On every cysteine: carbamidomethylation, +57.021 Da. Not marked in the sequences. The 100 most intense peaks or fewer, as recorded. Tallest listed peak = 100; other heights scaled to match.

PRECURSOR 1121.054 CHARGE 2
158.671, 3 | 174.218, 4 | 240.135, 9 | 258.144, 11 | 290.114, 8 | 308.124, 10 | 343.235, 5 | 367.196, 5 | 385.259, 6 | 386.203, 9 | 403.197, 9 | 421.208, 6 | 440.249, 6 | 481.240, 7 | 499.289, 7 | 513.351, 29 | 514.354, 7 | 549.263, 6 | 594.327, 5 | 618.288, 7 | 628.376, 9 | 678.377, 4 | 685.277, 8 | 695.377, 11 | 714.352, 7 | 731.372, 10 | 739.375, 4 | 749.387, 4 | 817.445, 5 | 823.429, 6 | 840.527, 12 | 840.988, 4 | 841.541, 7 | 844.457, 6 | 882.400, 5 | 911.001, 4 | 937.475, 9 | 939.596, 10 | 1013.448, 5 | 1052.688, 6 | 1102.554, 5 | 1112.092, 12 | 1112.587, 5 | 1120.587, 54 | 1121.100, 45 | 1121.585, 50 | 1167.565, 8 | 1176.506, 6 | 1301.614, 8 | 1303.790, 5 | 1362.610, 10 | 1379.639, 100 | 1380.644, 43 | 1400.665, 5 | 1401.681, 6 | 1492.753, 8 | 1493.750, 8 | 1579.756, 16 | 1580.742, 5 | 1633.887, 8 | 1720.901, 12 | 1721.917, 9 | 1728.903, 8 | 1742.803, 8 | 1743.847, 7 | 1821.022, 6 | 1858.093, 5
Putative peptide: ISGLQYSIPDTENQTLNYGK [99%]
PTMs: none | Formula: C98H153N25O35 | Theoretical neutral mass: 2240.0961 Da | Share of listed intensity explained: 43% | Bond coverage: 12 of 19 | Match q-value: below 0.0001 | Organism: Homo sapiens
Matched peaks:
240.14  b3-H2O
258.14  b3
367.20  y3
386.20  int. SGLQ
481.24  y4
499.29  b5
594.33  y5
685.28  int. PDTENQ
695.38  y6
731.37  b7-H2O
749.39  b7
823.43  y7
844.46  b8-H2O
937.48  y8
1167.57  y10
1362.61  y12-NH3
1379.64  y12
1380.64  y12 iso1
1400.67  b13-H2O
1401.68  b13-NH3
1492.75  y13
1493.75  y13 iso1
1579.76  y14
1742.80  y15
1743.85  b16-NH3

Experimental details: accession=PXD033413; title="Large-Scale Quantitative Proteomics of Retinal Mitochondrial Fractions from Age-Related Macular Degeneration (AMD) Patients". The origin of the sample is Homo sapiens. Sample conditions: material: retinal pigment epithelium, organelle-enriched fraction; clinical group: no AMD (Minnesota Grading System stage 1). The digest was prepared with trypsin. Instrument = Orbitrap Fusion Lumos.